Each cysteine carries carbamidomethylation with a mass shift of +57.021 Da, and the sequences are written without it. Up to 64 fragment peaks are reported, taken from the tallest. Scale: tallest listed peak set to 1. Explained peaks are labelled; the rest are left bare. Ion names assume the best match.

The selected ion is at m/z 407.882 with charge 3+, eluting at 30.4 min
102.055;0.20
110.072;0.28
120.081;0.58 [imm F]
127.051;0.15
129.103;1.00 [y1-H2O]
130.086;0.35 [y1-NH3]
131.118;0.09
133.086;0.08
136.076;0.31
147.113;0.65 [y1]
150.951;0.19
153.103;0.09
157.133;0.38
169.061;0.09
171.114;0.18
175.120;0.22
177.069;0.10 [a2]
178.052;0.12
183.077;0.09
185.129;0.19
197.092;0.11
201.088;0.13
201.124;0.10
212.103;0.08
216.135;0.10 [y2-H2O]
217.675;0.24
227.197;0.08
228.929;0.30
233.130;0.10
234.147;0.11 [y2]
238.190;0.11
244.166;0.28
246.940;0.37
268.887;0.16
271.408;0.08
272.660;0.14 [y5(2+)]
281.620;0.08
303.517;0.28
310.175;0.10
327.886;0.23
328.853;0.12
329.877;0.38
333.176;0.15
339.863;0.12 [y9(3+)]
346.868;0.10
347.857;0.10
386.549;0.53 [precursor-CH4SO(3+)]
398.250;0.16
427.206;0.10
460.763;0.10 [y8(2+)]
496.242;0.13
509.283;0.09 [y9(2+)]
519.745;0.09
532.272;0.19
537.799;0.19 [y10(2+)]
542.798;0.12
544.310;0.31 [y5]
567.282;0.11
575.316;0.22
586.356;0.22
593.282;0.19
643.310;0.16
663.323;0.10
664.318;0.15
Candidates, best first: {"M(ox)GPTFKPNVSK": 0.99}
Modifications: oxidation on M1
Monoisotopic mass: 1220.6223 Da
Intensity explained: 34%
Backbone bonds with an ion: 6 of 10
Residues whose order the peaks leave open: T4-K6, P7-V9

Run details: Taxonomy: Cohnella sp. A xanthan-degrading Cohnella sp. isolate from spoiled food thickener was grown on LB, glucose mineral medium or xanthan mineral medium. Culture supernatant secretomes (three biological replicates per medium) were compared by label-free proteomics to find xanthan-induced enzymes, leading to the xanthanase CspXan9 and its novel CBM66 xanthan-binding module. Enzymatic digestion was performed using trypsin. Recorded with HCD fragmentation (instrument: Q Exactive HF).